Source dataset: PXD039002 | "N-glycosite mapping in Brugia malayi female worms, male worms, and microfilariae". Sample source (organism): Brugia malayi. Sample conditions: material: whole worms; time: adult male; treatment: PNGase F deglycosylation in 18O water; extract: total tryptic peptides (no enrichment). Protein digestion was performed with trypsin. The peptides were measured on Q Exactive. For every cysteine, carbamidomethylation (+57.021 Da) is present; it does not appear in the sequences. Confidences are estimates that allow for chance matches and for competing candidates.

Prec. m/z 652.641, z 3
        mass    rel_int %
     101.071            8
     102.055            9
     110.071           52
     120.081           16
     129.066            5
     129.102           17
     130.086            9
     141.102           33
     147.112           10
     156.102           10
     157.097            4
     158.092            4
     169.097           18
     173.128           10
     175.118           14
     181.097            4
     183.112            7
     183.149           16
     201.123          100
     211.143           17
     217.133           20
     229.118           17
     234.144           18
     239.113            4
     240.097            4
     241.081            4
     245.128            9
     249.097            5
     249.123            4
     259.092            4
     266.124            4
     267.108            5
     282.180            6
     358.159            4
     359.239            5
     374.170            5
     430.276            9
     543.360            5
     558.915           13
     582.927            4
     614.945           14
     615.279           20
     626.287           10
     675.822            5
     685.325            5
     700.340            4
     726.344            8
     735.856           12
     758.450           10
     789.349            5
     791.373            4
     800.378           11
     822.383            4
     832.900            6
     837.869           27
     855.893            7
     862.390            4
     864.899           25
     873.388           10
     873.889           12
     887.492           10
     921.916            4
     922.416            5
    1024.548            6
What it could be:
1. LPAPFESSEHQQQQN[Deamidated]SK (likely)
Measured neutral mass: 1954.901 Da
Ion assignments: 101.071 imm. Q; 102.055 imm. E; 110.071 imm. H; 120.081 imm. F; 129.102 y1-18; 130.086 y1-17; 147.112 y1; 183.149 a2; 211.143 b2; 234.144 y2; 282.180 b3; 374.170 internal-PFE; 558.915 y14^3; 614.945 y16^3; 615.279 y16^3 13C; 789.349 y13^2; 837.869 y14^2; 873.388 y15^2; 873.889 y15^2 13C; 921.916 y16^2; 922.416 y16^2 13C